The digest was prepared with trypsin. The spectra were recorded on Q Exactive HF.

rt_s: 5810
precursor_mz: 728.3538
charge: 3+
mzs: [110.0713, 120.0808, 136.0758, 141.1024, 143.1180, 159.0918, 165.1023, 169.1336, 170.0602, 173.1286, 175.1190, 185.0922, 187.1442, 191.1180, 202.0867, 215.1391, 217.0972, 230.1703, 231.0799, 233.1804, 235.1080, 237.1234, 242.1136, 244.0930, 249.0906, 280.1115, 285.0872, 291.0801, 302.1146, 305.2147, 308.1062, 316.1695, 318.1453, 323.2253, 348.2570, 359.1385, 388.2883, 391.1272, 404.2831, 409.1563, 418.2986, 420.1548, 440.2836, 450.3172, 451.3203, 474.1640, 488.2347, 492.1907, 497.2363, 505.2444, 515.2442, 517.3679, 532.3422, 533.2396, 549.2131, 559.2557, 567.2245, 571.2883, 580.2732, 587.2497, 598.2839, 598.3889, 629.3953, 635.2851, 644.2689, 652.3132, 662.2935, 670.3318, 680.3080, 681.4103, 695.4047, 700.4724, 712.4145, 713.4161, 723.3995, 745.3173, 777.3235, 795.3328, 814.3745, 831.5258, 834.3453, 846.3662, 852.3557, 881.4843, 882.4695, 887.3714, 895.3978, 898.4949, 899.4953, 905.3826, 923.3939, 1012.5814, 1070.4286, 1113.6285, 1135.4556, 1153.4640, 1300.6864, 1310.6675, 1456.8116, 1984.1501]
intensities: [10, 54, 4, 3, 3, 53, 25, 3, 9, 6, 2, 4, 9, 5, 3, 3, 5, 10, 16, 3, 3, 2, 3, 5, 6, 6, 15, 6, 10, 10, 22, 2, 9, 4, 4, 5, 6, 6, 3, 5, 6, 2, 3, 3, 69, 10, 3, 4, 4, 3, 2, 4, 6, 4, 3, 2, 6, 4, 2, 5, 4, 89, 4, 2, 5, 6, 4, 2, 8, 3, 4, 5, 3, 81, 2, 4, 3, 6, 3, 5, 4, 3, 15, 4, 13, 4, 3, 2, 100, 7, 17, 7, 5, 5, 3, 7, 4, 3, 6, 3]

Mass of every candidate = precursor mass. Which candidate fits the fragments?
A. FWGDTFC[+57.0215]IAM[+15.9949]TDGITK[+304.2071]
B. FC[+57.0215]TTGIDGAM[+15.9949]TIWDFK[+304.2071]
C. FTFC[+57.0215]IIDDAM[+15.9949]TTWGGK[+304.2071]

FC[+57.0215]TTGIDGAM[+15.9949]TIWDFK[+304.2071], option B. The b and y ions that match come to 1 for A, 14 for B and 1 for C.

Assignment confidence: near certain
Fragment matches: 120.0808 = immonium F, 159.0918 = immonium W, 187.1442 = TI-CO internal, 215.1391 = TI internal, 231.0799 = M[+15.9949]T-H2O internal, 244.0930 = DGA internal, 249.0906 = M[+15.9949]T internal, 280.1115 = a2, 302.1146 = WD internal, 305.2147 = cleaved tag, 308.1062 = b2, 391.1272 = DGAM[+15.9949] internal, 409.1563 = b3, 420.1548 = C[+57.0215]TTG internal, 451.3203 = y1, 492.1907 = b4-H2O, 549.2131 = b5-H2O, 567.2245 = b5, 598.3889 = y2, 652.3132 = a6, 662.2935 = b6-H2O, 680.3080 = b6, 695.4047 = y3-H2O, 713.4161 = y3, 777.3235 = b7-H2O, 795.3328 = b7, 834.3453 = b8-H2O, 852.3557 = b8, 881.4843 = y4-H2O, 882.4695 = y4-NH3, 895.3978 = a9, 899.4953 = y4, 905.3826 = b9-H2O, 923.3939 = b9, 1012.5814 = y5, 1070.4286 = b10, 1113.6285 = y6, 1153.4640 = b11-H2O